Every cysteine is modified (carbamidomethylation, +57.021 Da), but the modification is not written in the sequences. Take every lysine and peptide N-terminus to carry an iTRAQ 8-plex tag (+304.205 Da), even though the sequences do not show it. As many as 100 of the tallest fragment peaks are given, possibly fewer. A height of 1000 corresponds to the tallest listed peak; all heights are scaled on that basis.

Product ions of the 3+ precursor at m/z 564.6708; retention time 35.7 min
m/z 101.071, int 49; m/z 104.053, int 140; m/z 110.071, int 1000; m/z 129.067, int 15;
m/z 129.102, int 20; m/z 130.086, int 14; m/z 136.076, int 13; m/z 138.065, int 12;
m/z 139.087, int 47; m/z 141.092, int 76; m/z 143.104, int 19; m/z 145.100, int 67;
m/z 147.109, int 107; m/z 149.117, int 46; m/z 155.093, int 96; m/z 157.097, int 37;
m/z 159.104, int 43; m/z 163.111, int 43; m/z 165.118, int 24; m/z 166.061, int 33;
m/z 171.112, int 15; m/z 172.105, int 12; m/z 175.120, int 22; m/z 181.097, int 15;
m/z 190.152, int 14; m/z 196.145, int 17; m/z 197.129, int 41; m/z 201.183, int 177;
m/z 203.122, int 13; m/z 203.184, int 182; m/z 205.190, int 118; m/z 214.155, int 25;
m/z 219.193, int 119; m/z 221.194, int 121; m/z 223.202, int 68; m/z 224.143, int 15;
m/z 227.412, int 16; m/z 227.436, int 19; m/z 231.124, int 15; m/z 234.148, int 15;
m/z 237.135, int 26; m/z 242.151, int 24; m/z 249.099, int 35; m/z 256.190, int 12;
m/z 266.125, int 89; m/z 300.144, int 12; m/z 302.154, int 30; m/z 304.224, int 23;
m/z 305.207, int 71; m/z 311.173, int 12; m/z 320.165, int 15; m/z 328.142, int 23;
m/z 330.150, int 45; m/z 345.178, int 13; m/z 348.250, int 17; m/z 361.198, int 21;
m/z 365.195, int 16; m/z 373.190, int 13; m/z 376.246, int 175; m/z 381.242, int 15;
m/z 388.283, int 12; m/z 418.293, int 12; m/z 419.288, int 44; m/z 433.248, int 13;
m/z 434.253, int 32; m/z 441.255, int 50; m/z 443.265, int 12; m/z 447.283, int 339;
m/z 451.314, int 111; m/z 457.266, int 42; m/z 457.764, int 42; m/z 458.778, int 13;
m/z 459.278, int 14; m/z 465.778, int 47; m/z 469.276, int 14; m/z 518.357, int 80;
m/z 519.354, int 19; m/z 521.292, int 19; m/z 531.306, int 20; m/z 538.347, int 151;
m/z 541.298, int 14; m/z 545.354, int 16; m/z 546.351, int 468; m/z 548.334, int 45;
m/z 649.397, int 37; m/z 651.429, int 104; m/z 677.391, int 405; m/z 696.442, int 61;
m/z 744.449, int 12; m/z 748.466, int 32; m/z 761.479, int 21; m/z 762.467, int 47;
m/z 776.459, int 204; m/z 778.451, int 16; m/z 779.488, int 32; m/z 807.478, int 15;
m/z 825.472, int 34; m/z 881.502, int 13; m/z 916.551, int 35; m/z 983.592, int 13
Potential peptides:
* AAVMVHQLSK, 0.99
Modifications: only the fixed ones; Chemical formula: C61[13C]14H130N20[15N]2O19S; Monoisotopic mass: 1691.0014 Da; Intensity explained: 59%; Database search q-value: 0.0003; Order taken from the database: none
Fragment assignments: 451.314 (y1) | 538.347 (y2) | 651.429 (y3) | 779.488 (y4) | 916.551 (y5) | 458.778 (y5^2+) | 376.246 (b1) | 447.283 (b2) | 546.351 (b3) | 677.391 (b4) | 776.459 (b5) | 457.266 (b6^2+) | 521.292 (b7^2+) | 761.479 (y4-18) | 762.467 (y4-17) | 381.242 (y4-18^2+) | 348.250 (a1) | 419.288 (a2) | 518.357 (a3) | 649.397 (a4) | 748.466 (a5) | 171.112 (int(AV)) | 237.135 (int(VH)) | 266.125 (int(HQ)) | 101.071 (Q immonium) | 104.053 (M immonium) | 110.071 (H immonium) | 457.764 (b6^2+ M+1) | 459.278 (y5^2+ M+1)

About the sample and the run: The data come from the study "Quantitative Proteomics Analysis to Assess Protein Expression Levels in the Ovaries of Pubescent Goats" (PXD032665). Material from Capra hircus was analysed. Protease for the digest: trypsin. MS used: Q Exactive HF.